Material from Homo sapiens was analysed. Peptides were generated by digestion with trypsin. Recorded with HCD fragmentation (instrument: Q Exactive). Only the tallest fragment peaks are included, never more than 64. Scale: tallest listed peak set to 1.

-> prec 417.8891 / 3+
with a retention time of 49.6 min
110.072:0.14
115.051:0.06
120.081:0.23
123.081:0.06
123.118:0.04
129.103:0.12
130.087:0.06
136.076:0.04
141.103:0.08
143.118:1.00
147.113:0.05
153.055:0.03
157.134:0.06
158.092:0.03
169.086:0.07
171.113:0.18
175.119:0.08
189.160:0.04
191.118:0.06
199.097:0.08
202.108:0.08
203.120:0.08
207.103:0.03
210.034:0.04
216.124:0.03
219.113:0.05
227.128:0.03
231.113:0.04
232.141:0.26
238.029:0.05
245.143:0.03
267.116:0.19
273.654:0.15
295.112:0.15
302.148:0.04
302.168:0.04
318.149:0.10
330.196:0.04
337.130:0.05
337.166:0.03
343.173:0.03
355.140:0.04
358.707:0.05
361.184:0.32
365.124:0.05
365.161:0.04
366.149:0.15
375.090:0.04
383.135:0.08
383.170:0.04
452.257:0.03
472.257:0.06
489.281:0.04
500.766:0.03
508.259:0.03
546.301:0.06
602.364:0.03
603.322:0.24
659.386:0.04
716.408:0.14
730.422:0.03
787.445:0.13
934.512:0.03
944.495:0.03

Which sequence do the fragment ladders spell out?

A precursor at m/z 417.8891 with charge 3+ means a neutral mass of 1250.645 Da.

y ladder (C-terminus first), start = water + proton (19.018):
y1 175.119: +156.101 = R
y2 232.141: +57.022 = G
y3 361.184: +129.043 = E
y? 603.322: +242.138 = a gap that may be E + L/I, or K + N (this step gives no order)
y? 716.408: +113.086 = L/I
y? 787.445: +71.037 = A
y? 934.512: +147.067 = F
What remains between the final y ion and the whole peptide (MH+)? 317.14 = residues left unassigned

b ladder, starting at 1.007 for a proton, read from the N-terminus:
b2 171.113: +170.106 = a gap that may be A + V, or G + L/I (this step gives no order)
b3 318.149: +147.036 = M(+15.99)

That gives <gap 170.106>M[Oxidation]FAL<gap 242.138>EGR; these steps do not settle the rest. Mass does not tell L from I, so L stands for either.

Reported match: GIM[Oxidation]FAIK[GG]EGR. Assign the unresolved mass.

The gap of 170.106 is GI, calculated 170.106.
The gap of 242.138 is K[GG], calculated 242.138.
Whole peptide: calculated 1250.644 Da, measured 1250.645.

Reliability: very strong, 99%
Annotated peaks: imm F (120.081), a2+ (143.118), y1-NH3+ (158.092), b2+ (171.113), y1+ (175.119), internal FA-CO (191.118), internal FA (219.113), y2+ (232.141), internal M[Oxidation]F-CO (267.116), internal M[Oxidation]F (295.112), y4++ (302.168), b3+ (318.149), y3-H2O+ (343.173), y5++ (358.707), y3+ (361.184), internal M[Oxidation]FA (366.149), b5-CH4SO+ (472.257), y4+ (603.322), y5+ (716.408), y6+ (787.445), y7+ (934.512)